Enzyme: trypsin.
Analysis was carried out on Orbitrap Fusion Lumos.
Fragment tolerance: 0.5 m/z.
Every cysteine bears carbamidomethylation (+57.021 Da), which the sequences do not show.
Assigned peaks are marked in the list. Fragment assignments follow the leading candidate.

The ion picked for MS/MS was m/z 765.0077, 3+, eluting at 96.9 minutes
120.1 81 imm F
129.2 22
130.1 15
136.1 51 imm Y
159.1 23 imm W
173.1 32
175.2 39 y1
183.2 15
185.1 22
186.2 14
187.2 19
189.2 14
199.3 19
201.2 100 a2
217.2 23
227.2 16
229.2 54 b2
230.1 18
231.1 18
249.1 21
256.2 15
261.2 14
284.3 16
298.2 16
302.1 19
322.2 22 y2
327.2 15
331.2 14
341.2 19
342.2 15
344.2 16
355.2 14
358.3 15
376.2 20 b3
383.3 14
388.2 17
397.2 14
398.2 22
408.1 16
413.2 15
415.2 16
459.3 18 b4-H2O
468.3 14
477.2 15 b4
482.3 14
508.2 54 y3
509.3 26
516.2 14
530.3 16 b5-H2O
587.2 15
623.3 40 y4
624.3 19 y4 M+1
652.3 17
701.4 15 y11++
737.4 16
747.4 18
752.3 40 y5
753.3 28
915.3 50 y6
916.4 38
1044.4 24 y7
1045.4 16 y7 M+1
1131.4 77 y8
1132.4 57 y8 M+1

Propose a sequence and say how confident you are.
* DLFTATAGDNGVSEYEDWFR 99%

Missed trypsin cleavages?
No.

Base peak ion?
m/z 201.2 corresponds to a2, i.e. the first 2 residues (DL), charge 1+, minus CO.